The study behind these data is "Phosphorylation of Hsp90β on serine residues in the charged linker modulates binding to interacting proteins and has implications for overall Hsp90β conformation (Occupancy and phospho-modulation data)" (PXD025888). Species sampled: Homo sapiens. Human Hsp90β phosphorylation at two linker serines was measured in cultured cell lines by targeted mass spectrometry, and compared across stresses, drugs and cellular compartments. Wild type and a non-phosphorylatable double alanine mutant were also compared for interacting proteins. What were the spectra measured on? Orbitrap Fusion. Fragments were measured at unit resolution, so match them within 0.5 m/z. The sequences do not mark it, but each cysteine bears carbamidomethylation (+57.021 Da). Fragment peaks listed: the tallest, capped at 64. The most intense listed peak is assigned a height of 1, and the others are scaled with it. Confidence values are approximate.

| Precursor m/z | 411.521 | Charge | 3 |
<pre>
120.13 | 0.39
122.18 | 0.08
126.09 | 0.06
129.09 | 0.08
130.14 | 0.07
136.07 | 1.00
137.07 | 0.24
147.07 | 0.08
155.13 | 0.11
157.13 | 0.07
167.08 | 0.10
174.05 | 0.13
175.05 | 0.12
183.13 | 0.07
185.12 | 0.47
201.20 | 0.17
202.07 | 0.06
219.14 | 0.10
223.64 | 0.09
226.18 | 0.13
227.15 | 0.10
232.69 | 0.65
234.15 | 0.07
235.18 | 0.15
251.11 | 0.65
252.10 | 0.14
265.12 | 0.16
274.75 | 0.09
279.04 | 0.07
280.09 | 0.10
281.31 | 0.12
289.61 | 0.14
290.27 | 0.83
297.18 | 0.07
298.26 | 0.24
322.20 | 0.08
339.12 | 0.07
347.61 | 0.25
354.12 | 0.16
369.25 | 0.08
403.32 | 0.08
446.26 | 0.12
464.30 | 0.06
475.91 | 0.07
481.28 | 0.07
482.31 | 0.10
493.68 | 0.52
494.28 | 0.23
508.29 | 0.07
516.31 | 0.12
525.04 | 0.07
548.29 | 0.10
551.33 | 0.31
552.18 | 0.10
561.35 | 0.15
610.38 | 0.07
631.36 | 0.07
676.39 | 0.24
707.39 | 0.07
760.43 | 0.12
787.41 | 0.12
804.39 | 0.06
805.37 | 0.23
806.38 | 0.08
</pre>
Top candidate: MDYEDDR[Label:13C(6)15N(4)]LR[Label:13C(6)15N(4)]
Estimated probability: 99%
Competing matches: none
PTMs: a heavy SILAC label on R7 and a heavy SILAC label on R9 | Calculated monoisotopic mass: 1231.5406 Da | From protein: Matrin-3 (MATR3, P43243) | Position in protein: 217-225 | Protein's organism: Homo sapiens | Residues the ladder does not order: Y3-E4
Matched peaks: y1 185.12, y2 298.26, y3 464.30, y4++ 290.27, y5++ 347.61, y7++ 493.68, y8++ 551.33, b8++ 525.04, y1-H2O 167.08, y3-H2O 446.26, a2 219.14, Imm-Y 136.07